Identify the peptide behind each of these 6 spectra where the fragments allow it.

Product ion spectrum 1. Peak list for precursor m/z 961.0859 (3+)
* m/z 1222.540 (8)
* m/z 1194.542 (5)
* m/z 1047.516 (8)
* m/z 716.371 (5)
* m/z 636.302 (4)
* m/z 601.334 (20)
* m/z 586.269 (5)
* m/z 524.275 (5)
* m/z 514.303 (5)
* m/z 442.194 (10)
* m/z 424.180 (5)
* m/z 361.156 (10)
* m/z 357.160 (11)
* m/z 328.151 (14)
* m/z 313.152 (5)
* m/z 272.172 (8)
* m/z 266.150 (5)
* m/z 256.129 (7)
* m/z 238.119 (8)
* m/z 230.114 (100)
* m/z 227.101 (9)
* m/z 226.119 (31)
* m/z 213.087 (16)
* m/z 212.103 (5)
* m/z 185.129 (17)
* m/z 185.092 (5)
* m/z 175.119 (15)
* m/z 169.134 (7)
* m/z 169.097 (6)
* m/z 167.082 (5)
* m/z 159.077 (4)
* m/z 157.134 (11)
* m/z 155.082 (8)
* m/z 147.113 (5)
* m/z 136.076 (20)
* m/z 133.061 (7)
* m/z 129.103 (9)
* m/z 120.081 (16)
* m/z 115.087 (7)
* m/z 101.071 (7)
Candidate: unidentified

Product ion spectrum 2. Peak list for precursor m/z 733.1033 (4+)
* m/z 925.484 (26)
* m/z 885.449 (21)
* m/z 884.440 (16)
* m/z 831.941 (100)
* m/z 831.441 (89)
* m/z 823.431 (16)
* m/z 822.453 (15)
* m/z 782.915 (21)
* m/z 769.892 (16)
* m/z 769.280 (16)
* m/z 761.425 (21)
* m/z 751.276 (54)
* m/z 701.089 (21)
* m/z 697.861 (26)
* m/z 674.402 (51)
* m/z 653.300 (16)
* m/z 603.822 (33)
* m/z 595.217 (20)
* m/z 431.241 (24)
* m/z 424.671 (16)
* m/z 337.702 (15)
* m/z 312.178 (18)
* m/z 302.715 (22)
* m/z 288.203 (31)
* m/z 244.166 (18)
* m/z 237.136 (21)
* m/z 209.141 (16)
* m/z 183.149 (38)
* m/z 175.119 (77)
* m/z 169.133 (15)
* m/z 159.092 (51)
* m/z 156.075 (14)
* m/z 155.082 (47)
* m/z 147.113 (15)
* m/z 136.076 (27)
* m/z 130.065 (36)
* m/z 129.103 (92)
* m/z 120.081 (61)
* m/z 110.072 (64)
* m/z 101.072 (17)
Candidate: RTSVS(ph)AESLKPVTDNSDNWSPPVHPK selected as M+1
Match confidence: less likely
Also possible: RTSVSAES(ph)LKPVTDNSDNWSPPVHPK selected as M+1 [less likely]; RTS(ph)VSAESLKPVTDNSDNWSPPVHPK selected as M+1 [less likely]; RT(ph)SVSAESLKPVTDNSDNWSPPVHPK selected as M+1 [less likely]
Ion assignments for the first candidate:
* m/z 925.484 (26) (none)
* m/z 885.449 (21) (b17-H3PO4++)
* m/z 884.440 (16) (none)
* m/z 831.941 (100) (none)
* m/z 831.441 (89) (none)
* m/z 823.431 (16) (none)
* m/z 822.453 (15) (none)
* m/z 782.915 (21) (none)
* m/z 769.892 (16) (none)
* m/z 769.280 (16) (none)
* m/z 761.425 (21) (y7)
* m/z 751.276 (54) (none)
* m/z 701.089 (21) (none)
* m/z 697.861 (26) (none)
* m/z 674.402 (51) (y6)
* m/z 653.300 (16) (none)
* m/z 603.822 (33) (none)
* m/z 595.217 (20) (none)
* m/z 431.241 (24) (none)
* m/z 424.671 (16) (none)
* m/z 337.702 (15) (y6++)
* m/z 312.178 (18) (none)
* m/z 302.715 (22) (none)
* m/z 288.203 (31) (none)
* m/z 244.166 (18) (y2)
* m/z 237.136 (21) (none)
* m/z 209.141 (16) (none)
* m/z 183.149 (38) (none)
* m/z 175.119 (77) (none)
* m/z 169.133 (15) (none)
* m/z 159.092 (51) (W immonium)
* m/z 156.075 (14) (none)
* m/z 155.082 (47) (none)
* m/z 147.113 (15) (y1)
* m/z 136.076 (27) (none)
* m/z 130.065 (36) (none)
* m/z 129.103 (92) (y1-H2O)
* m/z 120.081 (61) (none)
* m/z 110.072 (64) (H immonium)
* m/z 101.072 (17) (none)

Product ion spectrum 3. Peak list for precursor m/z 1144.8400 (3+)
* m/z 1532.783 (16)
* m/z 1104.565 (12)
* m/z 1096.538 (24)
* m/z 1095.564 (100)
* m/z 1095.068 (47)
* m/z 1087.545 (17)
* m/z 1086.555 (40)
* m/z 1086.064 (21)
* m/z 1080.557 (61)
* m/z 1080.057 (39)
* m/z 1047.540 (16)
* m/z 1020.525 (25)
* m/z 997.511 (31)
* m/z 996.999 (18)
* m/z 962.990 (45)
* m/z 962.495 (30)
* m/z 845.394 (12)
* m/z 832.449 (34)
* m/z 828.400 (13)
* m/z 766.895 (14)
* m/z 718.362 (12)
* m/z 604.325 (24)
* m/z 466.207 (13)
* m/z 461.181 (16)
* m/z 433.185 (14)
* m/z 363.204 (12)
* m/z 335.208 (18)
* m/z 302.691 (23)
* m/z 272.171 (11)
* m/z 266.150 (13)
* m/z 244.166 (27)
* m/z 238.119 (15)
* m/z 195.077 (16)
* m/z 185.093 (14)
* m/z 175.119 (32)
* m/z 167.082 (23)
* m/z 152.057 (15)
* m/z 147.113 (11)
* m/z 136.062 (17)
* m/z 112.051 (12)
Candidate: LSS(ph)AAGEMQPN(deam)GSGAPS(ph)PVPSASGLSTPTSTTTPK selected as M+1
Match confidence: less likely
Also possible: LSS(ph)AAGEMQPNGSGAPS(ph)PVPSASGLSTPTSTTTPK selected as M+2 [less likely]; LS(ph)SAAGEMQPNGSGAPS(ph)PVPSASGLSTPTSTTTPK selected as M+2 [less likely]; LSSAAGEMQPNGS(ph)GAPS(ph)PVPSASGLSTPTSTTTPK selected as M+2 [less likely]
Ion assignments for the first candidate:
* m/z 1532.783 (16) (y16)
* m/z 1104.565 (12) (none)
* m/z 1096.538 (24) (none)
* m/z 1095.564 (100) (none)
* m/z 1095.068 (47) (none)
* m/z 1087.545 (17) (none)
* m/z 1086.555 (40) (none)
* m/z 1086.064 (21) (none)
* m/z 1080.557 (61) (none)
* m/z 1080.057 (39) (none)
* m/z 1047.540 (16) (none)
* m/z 1020.525 (25) (y10)
* m/z 997.511 (31) (none)
* m/z 996.999 (18) (none)
* m/z 962.990 (45) (none)
* m/z 962.495 (30) (none)
* m/z 845.394 (12) (none)
* m/z 832.449 (34) (y8)
* m/z 828.400 (13) (none)
* m/z 766.895 (14) (y16++)
* m/z 718.362 (12) (y15++)
* m/z 604.325 (24) (none)
* m/z 466.207 (13) (none)
* m/z 461.181 (16) (none)
* m/z 433.185 (14) (none)
* m/z 363.204 (12) (none)
* m/z 335.208 (18) (none)
* m/z 302.691 (23) (none)
* m/z 272.171 (11) (none)
* m/z 266.150 (13) (none)
* m/z 244.166 (27) (y2)
* m/z 238.119 (15) (none)
* m/z 195.077 (16) (none)
* m/z 185.093 (14) (none)
* m/z 175.119 (32) (none)
* m/z 167.082 (23) (none)
* m/z 152.057 (15) (none)
* m/z 147.113 (11) (y1)
* m/z 136.062 (17) (none)
* m/z 112.051 (12) (none)

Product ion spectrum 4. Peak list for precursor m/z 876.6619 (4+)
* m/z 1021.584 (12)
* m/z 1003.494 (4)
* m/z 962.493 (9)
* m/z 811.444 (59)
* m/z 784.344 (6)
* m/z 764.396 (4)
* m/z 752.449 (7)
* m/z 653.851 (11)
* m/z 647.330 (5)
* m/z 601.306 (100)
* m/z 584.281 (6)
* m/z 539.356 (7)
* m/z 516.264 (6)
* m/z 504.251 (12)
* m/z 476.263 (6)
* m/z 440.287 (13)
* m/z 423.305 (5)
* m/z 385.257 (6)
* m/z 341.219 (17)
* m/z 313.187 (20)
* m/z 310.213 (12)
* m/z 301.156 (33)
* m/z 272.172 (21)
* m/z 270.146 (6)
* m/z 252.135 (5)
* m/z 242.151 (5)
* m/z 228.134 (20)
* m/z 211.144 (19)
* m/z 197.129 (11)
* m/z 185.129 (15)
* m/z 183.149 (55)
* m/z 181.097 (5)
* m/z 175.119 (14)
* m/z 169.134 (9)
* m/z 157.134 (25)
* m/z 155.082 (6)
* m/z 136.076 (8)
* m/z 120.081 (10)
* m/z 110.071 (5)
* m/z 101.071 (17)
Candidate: AIQFGFDES(ph)PAITHST(ph)PHAAGSVPIPIPGSNAR selected as M+1
Match confidence: less likely
Also possible: AIQFGFDES(ph)PAITHSTPHAAGS(ph)VPIPIPGSNAR selected as M+1 [less likely]; AIQFGFDES(ph)PAITHS(ph)TPHAAGSVPIPIPGSNAR selected as M+1 [less likely]; AIQFGFDESPAITHST(ph)PHAAGS(ph)VPIPIPGSNAR selected as M+1 [less likely]
Ion assignments for the first candidate:
* m/z 1021.584 (12) (y10)
* m/z 1003.494 (4) (none)
* m/z 962.493 (9) (none)
* m/z 811.444 (59) (y8)
* m/z 784.344 (6) (none)
* m/z 764.396 (4) (none)
* m/z 752.449 (7) (none)
* m/z 653.851 (11) (none)
* m/z 647.330 (5) (none)
* m/z 601.306 (100) (y6)
* m/z 584.281 (6) (y6-NH3)
* m/z 539.356 (7) (none)
* m/z 516.264 (6) (none)
* m/z 504.251 (12) (y5)
* m/z 476.263 (6) (none)
* m/z 440.287 (13) (none)
* m/z 423.305 (5) (none)
* m/z 385.257 (6) (none)
* m/z 341.219 (17) (none)
* m/z 313.187 (20) (b3)
* m/z 310.213 (12) (int VPI)
* m/z 301.156 (33) (y6++)
* m/z 272.172 (21) (none)
* m/z 270.146 (6) (none)
* m/z 252.135 (5) (none)
* m/z 242.151 (5) (int IQ)
* m/z 228.134 (20) (none)
* m/z 211.144 (19) (int PI)
* m/z 197.129 (11) (int VP)
* m/z 185.129 (15) (b2)
* m/z 183.149 (55) (int PI-CO)
* m/z 181.097 (5) (none)
* m/z 175.119 (14) (y1)
* m/z 169.134 (9) (int VP-CO)
* m/z 157.134 (25) (a2)
* m/z 155.082 (6) (int PG)
* m/z 136.076 (8) (none)
* m/z 120.081 (10) (F immonium)
* m/z 110.071 (5) (H immonium)
* m/z 101.071 (17) (Q immonium)

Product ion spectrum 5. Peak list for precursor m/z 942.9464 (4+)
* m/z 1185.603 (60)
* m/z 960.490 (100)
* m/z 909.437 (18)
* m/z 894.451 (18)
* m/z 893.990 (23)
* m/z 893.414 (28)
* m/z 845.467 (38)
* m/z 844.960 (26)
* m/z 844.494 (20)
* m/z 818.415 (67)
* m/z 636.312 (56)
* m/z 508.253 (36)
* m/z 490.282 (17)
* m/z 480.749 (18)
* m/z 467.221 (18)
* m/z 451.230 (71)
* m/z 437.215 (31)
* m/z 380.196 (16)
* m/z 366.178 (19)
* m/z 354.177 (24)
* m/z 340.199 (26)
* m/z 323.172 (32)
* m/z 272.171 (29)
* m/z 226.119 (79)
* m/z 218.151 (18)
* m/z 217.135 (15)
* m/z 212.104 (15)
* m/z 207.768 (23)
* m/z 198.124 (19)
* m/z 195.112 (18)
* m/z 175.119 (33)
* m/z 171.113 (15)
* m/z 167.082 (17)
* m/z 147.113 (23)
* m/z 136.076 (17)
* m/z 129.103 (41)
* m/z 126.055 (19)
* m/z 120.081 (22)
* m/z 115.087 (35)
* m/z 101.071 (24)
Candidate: AS(ph)PQAAQPFASPPANSPFQSAPPQQPQPTGTNPFAR selected as M+1
Match confidence: highly likely
Ion assignments:
* m/z 1185.603 (60) (y11)
* m/z 960.490 (100) (y9)
* m/z 909.437 (18) (none)
* m/z 894.451 (18) (none)
* m/z 893.990 (23) (none)
* m/z 893.414 (28) (none)
* m/z 845.467 (38) (none)
* m/z 844.960 (26) (none)
* m/z 844.494 (20) (none)
* m/z 818.415 (67) (y15++)
* m/z 636.312 (56) (b7-H3PO4)
* m/z 508.253 (36) (b6-H3PO4)
* m/z 490.282 (17) (y4)
* m/z 480.749 (18) (y9++)
* m/z 467.221 (18) (none)
* m/z 451.230 (71) (int PPQQ)
* m/z 437.215 (31) (b5-H3PO4)
* m/z 380.196 (16) (int PPAN)
* m/z 366.178 (19) (b4-H3PO4)
* m/z 354.177 (24) (int PQQ)
* m/z 340.199 (26) (none)
* m/z 323.172 (32) (int PPQ)
* m/z 272.171 (29) (none)
* m/z 226.119 (79) (none)
* m/z 218.151 (18) (none)
* m/z 217.135 (15) (none)
* m/z 212.104 (15) (none)
* m/z 207.768 (23) (none)
* m/z 198.124 (19) (none)
* m/z 195.112 (18) (none)
* m/z 175.119 (33) (y1)
* m/z 171.113 (15) (none)
* m/z 167.082 (17) (none)
* m/z 147.113 (23) (none)
* m/z 136.076 (17) (none)
* m/z 129.103 (41) (none)
* m/z 126.055 (19) (none)
* m/z 120.081 (22) (F immonium)
* m/z 115.087 (35) (none)
* m/z 101.071 (24) (Q immonium)

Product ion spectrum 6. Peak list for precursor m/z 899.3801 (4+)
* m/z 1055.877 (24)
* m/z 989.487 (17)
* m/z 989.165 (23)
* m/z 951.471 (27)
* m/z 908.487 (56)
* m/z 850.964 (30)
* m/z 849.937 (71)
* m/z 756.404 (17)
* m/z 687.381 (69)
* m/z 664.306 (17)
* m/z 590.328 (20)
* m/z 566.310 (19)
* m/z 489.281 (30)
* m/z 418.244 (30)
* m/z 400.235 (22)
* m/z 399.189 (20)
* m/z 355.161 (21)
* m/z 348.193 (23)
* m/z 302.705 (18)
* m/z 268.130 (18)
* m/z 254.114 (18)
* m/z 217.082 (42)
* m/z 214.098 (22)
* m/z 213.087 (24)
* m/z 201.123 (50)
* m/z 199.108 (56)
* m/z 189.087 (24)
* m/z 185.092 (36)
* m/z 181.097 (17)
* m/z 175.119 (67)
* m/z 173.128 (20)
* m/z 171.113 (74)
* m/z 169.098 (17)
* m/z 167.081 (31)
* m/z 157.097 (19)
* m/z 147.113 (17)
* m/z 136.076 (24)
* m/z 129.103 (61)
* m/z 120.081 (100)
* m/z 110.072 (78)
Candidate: TPSSPSLNHDFFSDM(ox)STHTNNSSTMS(ph)PTAGSVR selected as M+1
Match confidence: about even
Ion assignments:
* m/z 1055.877 (24) (none)
* m/z 989.487 (17) (none)
* m/z 989.165 (23) (none)
* m/z 951.471 (27) (none)
* m/z 908.487 (56) (none)
* m/z 850.964 (30) (none)
* m/z 849.937 (71) (none)
* m/z 756.404 (17) (y8-H3PO4)
* m/z 687.381 (69) (y7)
* m/z 664.306 (17) (int PSLNHD)
* m/z 590.328 (20) (y6)
* m/z 566.310 (19) (none)
* m/z 489.281 (30) (y5)
* m/z 418.244 (30) (y4)
* m/z 400.235 (22) (y4-H2O)
* m/z 399.189 (20) (none)
* m/z 355.161 (21) (b4-H2O)
* m/z 348.193 (23) (none)
* m/z 302.705 (18) (none)
* m/z 268.130 (18) (b3-H2O)
* m/z 254.114 (18) (none)
* m/z 217.082 (42) (none)
* m/z 214.098 (22) (none)
* m/z 213.087 (24) (none)
* m/z 201.123 (50) (int SL)
* m/z 199.108 (56) (b2)
* m/z 189.087 (24) (int ST)
* m/z 185.092 (36) (int PS)
* m/z 181.097 (17) (b2-H2O)
* m/z 175.119 (67) (y1)
* m/z 173.128 (20) (int SL-CO)
* m/z 171.113 (74) (a2)
* m/z 169.098 (17) (none)
* m/z 167.081 (31) (int PS-H2O)
* m/z 157.097 (19) (int PS-CO)
* m/z 147.113 (17) (none)
* m/z 136.076 (24) (none)
* m/z 129.103 (61) (none)
* m/z 120.081 (100) (F immonium)
* m/z 110.072 (78) (H immonium)

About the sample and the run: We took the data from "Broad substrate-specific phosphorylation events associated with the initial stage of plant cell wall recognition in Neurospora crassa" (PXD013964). Material from Neurospora crassa was analysed. The proteins underwent trypsin digestion. The experiment used Q Exactive as its mass spectrometer.